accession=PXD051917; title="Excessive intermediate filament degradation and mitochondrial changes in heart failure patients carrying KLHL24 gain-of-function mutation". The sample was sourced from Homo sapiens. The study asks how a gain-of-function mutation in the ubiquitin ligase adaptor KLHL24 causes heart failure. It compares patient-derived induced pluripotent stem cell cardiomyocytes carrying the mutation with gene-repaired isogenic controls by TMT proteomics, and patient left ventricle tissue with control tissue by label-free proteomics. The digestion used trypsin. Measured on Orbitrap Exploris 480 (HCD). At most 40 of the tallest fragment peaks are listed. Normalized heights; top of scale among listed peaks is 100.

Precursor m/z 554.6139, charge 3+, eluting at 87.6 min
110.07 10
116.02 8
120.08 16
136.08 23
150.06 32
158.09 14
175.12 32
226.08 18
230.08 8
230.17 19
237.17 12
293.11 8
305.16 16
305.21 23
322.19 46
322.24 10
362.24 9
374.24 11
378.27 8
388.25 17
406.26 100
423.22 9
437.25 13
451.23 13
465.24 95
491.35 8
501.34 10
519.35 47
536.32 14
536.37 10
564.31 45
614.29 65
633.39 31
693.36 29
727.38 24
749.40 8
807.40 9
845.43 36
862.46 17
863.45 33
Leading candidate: [TMTpro]-C[Carbamidomethyl]VENQIYEFR
Est. probability: 99%
Molecular formula: C67[13C]7H113N17[15N]2O22S | Monoisotopic mass: 1660.8204 Da | Cleavages seen: 9 of 9 | Protein match: Titin (TTN, Q8WZ42) | Location: 19092-19101 | Species: Homo sapiens | Measured neutral mass: 1660.820 Da | Residues the ladder does not order: none
Assigned peaks: 120.08 is imm(F) | 136.08 is imm(Y) | 158.09 is y1-NH3 | 175.12 is y1 | 293.11 is int. YE | 305.16 is y2-NH3 | 305.21 is intact tag | 322.19 is y2 | 437.25 is a1 | 451.23 is y3 | 465.24 is b1 | 536.32 is a2 | 564.31 is b2 | 614.29 is y4 | 693.36 is b3 | 727.38 is y5 | 807.40 is b4